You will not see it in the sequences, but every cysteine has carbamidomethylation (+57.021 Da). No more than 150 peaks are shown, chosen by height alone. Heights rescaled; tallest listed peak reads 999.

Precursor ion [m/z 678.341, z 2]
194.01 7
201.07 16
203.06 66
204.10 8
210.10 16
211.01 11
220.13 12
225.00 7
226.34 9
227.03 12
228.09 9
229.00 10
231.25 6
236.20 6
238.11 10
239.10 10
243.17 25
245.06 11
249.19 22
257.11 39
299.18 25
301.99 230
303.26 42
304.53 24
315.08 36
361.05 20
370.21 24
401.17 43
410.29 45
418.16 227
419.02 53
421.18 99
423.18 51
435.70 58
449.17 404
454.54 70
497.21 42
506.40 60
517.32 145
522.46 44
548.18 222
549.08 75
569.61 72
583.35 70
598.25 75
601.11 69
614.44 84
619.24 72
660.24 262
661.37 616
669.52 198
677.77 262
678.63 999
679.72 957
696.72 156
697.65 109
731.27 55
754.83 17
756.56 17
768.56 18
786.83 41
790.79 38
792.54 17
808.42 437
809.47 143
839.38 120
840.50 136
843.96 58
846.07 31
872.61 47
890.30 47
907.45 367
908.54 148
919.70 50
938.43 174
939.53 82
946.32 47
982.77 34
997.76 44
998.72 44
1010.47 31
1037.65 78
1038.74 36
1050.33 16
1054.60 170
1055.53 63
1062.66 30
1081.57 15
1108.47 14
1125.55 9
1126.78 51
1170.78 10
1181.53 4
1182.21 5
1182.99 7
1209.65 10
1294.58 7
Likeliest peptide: (+26)-GFAFVQYVNER (90%)
Modifications: an acetaldehyde adduct on the N-terminus | Monoisotopic mass: 1354.6670 Da | Bond coverage: 6 of 10 | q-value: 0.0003 | From protein: Heterogeneous nuclear ribonucleoproteins C1/C2 (HNRNPC, P07910) | Organism: Homo sapiens | Neutral mass: 1354.667 Da | Residues whose order the peaks leave open: G1-A3, Q6-Y7, N9-E10
Assigned peaks: 418.16 -> y3 | 517.32 -> y4 | 808.42 -> y6 | 907.45 -> y7 | 454.54 -> y7²⁺ | 1054.60 -> y8 | 301.99 -> b3 | 449.17 -> b4 | 548.18 -> b5 | 839.38 -> b7 | 938.43 -> b8 | 1181.53 -> b10 | 401.17 -> y3-NH3 | 1108.47 -> y9-NH3 | 203.06 -> a2 | 421.18 -> a4 | 669.52 -> parent-H2O²⁺ | 419.02 -> y3 iso1 | 549.08 -> b5 iso1 | 809.47 -> y6 iso1 | 908.54 -> y7 iso1 | 939.53 -> b8 iso1 | 1055.53 -> y8 iso1

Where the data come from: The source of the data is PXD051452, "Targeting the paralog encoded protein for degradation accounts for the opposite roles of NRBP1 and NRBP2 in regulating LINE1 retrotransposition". The material is from Homo sapiens. Sample conditions: strain: MCF-7; material: cells; extract: immunoprecipitate, in-gel trypsin digest. Proteolysis: trypsin. Low-resolution MS/MS; allow 0.5 m/z on fragment masses.